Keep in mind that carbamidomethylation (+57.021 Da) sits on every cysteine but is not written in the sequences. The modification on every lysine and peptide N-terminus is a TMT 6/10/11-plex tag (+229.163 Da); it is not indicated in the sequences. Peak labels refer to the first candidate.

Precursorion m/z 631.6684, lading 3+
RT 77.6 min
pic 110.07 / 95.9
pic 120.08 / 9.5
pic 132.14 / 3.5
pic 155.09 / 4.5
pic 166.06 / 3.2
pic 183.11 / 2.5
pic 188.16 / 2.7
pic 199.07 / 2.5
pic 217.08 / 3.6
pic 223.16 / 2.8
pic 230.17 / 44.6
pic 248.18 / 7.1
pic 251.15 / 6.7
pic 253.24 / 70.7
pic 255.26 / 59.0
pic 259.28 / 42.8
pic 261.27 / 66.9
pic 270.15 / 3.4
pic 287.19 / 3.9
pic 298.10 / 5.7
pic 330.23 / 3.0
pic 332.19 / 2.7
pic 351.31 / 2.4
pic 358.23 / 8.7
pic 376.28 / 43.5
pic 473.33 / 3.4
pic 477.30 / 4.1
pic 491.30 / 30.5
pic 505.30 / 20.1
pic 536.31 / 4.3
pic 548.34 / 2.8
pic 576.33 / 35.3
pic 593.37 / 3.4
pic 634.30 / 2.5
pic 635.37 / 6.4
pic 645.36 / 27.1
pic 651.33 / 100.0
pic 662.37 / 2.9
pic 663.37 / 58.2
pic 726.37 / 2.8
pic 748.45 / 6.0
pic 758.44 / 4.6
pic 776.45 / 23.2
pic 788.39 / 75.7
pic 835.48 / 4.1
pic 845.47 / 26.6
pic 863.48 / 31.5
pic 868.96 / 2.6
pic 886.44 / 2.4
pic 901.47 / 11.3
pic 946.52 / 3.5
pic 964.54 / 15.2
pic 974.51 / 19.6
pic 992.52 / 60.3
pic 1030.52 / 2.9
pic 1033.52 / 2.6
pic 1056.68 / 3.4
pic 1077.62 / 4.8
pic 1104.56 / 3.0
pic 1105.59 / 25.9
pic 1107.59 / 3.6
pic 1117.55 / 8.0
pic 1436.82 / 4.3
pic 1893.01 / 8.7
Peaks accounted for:
- 376.28: y1
- 491.30: y2
- 651.33: y3
- 788.39: y4
- 901.47: y5
- 1030.52: y6
- 1117.55: y7
- 287.19: b1
- 358.23: b2
- 505.30: b3
- 576.33: b4
- 663.37: b5
- 776.45: b6
- 863.48: b7
- 992.52: b8
- 645.36: b5-H2O
- 758.44: b6-H2O
- 845.47: b7-H2O
- 974.51: b8-H2O
- 330.23: a2
- 477.30: a3
- 548.34: a4
- 635.37: a5
- 748.45: a6
- 835.48: a7
- 964.54: a8
- 199.07: SE-H2O internal
- 217.08: SE internal
- 223.16: LH-CO internal
- 251.15: LH internal
- 298.10: HC internal
- 110.07: imm H
- 120.08: imm F
- 230.17: intact tag
Peptide matches:
  GAFASLSELHCDK	near certain
PTMs: only the fixed ones | Error: -1.8 ppm | Share of listed intensity explained: 69% | Bonds covered: 12 of 12 | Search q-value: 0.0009 | Precursor neutral mass: 1891.983 Da | Residues whose order the peaks leave open: none

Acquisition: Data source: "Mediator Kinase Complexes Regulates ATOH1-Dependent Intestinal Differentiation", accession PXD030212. Sample organism: Mus musculus. Digestion enzyme: trypsin. MS instrument: Orbitrap Exploris 480.